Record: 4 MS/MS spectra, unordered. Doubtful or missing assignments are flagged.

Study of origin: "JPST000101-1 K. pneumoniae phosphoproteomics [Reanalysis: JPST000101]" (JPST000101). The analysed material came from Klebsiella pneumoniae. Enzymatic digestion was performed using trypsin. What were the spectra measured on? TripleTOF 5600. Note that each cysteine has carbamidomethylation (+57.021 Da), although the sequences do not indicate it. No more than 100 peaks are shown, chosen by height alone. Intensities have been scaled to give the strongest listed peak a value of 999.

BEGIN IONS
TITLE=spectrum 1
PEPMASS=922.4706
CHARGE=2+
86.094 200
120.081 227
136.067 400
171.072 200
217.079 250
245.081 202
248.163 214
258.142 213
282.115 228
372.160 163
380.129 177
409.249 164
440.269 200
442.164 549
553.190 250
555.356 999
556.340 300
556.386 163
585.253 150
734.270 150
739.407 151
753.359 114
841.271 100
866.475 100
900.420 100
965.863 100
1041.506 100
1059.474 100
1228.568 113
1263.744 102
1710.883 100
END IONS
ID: (pyro)-QNTDEYIDTILPPLTK
Assignment confidence: 0.90
Molecular formula: C83H130N18O29
Precursor mass error: +0.8 ppm
Bond coverage: 4 of 15
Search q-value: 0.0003
Order not shown by the fragments: Q1-D4, E5-Y6, I7-L11, P12-L14, T15-K16
Peak annotations:
imm(L/I) 86.094
y2 248.163
b4 442.164
b5-H2O 553.190
y5 555.356
b6 734.270

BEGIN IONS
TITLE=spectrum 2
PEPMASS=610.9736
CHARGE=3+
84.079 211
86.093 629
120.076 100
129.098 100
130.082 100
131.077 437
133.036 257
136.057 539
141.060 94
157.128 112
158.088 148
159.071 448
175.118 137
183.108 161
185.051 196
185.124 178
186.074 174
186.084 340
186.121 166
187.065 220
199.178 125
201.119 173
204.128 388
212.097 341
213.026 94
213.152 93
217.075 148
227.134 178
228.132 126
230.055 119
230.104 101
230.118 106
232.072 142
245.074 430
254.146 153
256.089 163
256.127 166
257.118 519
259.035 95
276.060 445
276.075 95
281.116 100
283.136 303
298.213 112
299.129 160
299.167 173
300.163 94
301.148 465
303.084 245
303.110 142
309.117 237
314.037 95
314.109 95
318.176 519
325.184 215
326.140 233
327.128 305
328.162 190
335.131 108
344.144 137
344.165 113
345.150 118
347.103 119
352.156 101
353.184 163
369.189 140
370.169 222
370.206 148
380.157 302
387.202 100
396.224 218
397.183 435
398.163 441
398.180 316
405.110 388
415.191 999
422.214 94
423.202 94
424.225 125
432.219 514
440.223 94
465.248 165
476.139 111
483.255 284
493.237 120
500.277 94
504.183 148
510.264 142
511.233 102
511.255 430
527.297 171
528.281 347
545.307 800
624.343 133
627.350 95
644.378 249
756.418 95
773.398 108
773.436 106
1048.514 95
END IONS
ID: SAANAIIAACDEVLNNGK
Assignment confidence: 0.90
Molecular formula: C75H127N23O28S
Precursor mass error: +2.6 ppm
Bond coverage: 6 of 17
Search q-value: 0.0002
Order not shown by the fragments: S1-A5, I7-E12, N16-K18
Peak annotations:
imm(K-NH3) 84.079
int AII 298.213
y3-NH3 301.148
int AAC 303.110
y3 318.176
b4-H2O 326.140
b4-NH3 327.128
int AANA 328.162
int DEV 344.144
int ACD 347.103
int ANAI 370.206
a5 387.202
b5-H2O 397.183
b5-NH3 398.163
int CDE 405.110
b5 415.191
y4 432.219
b6-H2O 510.264
b6-NH3 511.255
b6 528.281
y5 545.307
b7-NH3 624.343
y6-NH3 627.350
y6 644.378

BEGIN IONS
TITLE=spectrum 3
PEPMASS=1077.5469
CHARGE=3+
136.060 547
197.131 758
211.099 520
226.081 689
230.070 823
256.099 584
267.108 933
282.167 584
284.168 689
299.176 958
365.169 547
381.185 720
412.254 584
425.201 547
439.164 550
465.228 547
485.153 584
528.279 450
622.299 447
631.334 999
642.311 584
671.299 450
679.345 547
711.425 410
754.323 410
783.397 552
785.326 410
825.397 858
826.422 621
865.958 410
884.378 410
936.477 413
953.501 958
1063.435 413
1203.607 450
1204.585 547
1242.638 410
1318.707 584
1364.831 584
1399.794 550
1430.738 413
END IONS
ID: GENDSGSTEVQVALLTAQINHLQGHFAEHK
Assignment confidence: 0.60
Peak annotations:
y2 284.168
b5-H2O 485.153
y7 825.397
y10 1203.607
y12 1430.738

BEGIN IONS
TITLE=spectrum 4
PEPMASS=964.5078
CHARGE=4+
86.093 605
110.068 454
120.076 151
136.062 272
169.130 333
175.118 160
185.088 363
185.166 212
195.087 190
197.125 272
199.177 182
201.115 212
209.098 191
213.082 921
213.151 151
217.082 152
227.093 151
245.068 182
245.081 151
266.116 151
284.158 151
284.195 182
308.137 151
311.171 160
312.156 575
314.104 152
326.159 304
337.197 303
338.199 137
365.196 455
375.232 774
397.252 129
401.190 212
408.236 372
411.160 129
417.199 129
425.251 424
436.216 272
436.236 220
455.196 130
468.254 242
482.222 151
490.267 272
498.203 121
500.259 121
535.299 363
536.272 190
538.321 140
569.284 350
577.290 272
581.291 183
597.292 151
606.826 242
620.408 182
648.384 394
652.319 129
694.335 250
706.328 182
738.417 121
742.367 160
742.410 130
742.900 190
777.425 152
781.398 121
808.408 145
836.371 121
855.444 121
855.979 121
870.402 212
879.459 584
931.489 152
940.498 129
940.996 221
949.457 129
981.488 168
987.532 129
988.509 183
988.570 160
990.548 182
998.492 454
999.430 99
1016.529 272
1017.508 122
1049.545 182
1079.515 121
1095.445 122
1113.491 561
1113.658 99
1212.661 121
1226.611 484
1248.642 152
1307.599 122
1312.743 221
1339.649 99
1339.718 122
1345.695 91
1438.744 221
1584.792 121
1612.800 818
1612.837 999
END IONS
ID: GLGHAVLCAHPVVGDEPVAVILPDVILDEYESDLSR
Assignment confidence: 0.99
Molecular formula: C171H272N44O55S
Precursor mass error: +11.9 ppm
Bond coverage: 20 of 35
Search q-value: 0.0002
Order not shown by the fragments: G1-H4, P11-V12, V13-D15, V18-A19, V20-D24, D28-Y30, L34-S35
Peak annotations:
y1 175.118
int PDV 312.156
b4 365.196
y3 375.232
a5 408.236
b5 436.236
int LCAH 482.222
y4 490.267
b6 535.299
y5 577.290
int PVVGDE 597.292
b12^2 606.826
b7 648.384
y6 706.328
b15^2 742.367
b8 808.408
b17^2 855.444
b9 879.459
b19-H2O^2 931.489
b19^2 940.498
b19^2 13C 940.996
y17^2 988.509
b10-H2O 998.492
b10 1016.529
y9-H2O 1095.445
y9 1113.491
b12 1212.661
y11 1339.649
y12 1438.744
b16 1612.800